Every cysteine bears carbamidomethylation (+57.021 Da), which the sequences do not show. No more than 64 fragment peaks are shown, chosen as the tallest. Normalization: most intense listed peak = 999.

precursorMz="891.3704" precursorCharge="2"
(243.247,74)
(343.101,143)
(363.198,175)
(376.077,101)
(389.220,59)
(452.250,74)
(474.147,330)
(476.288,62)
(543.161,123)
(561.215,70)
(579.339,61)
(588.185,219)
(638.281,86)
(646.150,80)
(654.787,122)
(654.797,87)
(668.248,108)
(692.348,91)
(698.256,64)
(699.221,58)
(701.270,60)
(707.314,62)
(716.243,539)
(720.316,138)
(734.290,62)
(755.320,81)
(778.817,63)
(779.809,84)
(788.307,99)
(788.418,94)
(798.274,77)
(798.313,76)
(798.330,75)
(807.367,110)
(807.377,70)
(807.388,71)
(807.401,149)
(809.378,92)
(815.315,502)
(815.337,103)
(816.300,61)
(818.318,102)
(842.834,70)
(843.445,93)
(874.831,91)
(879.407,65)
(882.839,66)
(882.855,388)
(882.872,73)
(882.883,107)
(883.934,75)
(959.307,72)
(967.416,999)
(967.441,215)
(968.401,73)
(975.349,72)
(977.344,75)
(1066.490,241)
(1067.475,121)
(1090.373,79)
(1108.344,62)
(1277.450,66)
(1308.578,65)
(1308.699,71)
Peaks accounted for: y3 = 363.198; y4 = 476.288; y6 = 692.348; y7 = 807.388; y8 = 967.416; y9 = 1066.490; y11 = 1308.578; y11(2+) = 654.797; y12(2+) = 720.316; b2 = 343.101; b3 = 474.147; b4 = 588.185; b5 = 716.243; b6 = 815.315; b7 = 975.349; b8 = 1090.373; b5-17 = 699.221; b6-17 = 798.274; precursor-17(2+) = 882.855
Possible peptides:
- VY[Phospho]MNQVCDDTITSR: 98%
PTMs: phosphorylation on Y2
Error: +5.7 ppm
Share of listed intensity explained: 53%
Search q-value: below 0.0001
Protein's organism: Homo sapiens
Observed mass: 1780.726 Da

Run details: The specimen is from Homo sapiens. Sample conditions: strain: HEK293T; material: cell lysate; extract: TiO2 phosphopeptide enrichment. Enzyme used for proteolysis: trypsin.